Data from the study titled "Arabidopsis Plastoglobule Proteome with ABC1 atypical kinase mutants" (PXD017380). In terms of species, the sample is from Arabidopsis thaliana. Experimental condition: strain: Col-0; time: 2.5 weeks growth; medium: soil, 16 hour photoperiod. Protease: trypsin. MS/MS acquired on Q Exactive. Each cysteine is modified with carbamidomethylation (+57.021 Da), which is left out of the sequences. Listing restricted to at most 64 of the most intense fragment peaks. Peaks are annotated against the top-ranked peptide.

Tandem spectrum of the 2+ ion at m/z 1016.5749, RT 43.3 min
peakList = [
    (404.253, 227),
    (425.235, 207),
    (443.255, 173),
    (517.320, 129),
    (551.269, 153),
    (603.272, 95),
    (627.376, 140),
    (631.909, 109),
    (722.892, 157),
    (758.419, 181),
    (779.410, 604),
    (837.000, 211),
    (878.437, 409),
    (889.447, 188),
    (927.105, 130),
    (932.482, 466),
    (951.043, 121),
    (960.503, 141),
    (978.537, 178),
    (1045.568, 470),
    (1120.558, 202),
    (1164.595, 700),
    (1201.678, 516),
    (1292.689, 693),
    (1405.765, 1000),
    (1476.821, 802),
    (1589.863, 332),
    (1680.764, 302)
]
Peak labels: 404.253 [y4]; 425.235 [b4-H2O]; 443.255 [b4]; 627.376 [b6]; 722.892 [b14++]; 758.419 [b15++]; 960.503 [y10-H2O]; 978.537 [y10]; 1164.595 [y12]; 1292.689 [y13]; 1405.765 [y14]; 1476.821 [y15]; 1589.863 [y16]
Assignment: ESLLLALKDAGGFEALVTGK
Est. probability: 90%
Runners-up: -
Chemical formula: C92H154N22O29 | Calculated monoisotopic mass: 2031.1252 Da | Mass error: +4.9 ppm | Explained intensity: 55% | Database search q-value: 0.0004 | Measured neutral mass: 2031.135 Da | Residues whose order the peaks leave open: E1-L4, D9-A10, G11-E14, V17-K20